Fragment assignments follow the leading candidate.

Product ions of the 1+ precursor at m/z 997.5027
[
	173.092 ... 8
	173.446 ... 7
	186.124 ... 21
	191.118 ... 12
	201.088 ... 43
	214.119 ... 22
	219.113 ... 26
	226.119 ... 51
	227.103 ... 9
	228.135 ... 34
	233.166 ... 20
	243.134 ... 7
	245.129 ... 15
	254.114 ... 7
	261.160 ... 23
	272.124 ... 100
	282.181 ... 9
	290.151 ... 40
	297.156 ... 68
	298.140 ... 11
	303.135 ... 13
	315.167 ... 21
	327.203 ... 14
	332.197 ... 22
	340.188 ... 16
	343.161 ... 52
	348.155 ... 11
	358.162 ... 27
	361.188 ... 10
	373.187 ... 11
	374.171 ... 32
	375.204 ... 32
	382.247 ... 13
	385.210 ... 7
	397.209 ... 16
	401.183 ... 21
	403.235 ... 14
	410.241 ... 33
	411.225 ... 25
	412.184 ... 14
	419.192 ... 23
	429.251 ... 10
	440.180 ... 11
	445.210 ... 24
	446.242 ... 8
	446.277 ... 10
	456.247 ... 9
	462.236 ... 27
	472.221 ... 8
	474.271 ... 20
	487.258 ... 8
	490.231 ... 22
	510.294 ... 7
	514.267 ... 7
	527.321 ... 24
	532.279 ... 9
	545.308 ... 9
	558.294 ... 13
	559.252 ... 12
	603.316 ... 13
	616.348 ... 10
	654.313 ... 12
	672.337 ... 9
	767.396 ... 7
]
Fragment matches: 173.092 a2, 201.088 b2, 272.124 b3, 315.167 a4, 343.161 b4, 462.236 a5, 472.221 b5-H2O, 490.231 b5, 603.316 b6
Proposed sequence: AEAAFLNVY, very strong, 99%
Formula: C47H68N10O14
Monoisotopic mass: 996.4916 Da
Error: +3.8 ppm
Backbone bonds with an ion: 5 of 8
Organism: Homo sapiens

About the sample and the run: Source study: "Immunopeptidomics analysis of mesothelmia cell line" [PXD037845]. Source organism: Homo sapiens. No protease was used to prepare these peptides. The experiment used Orbitrap Fusion as its mass spectrometer.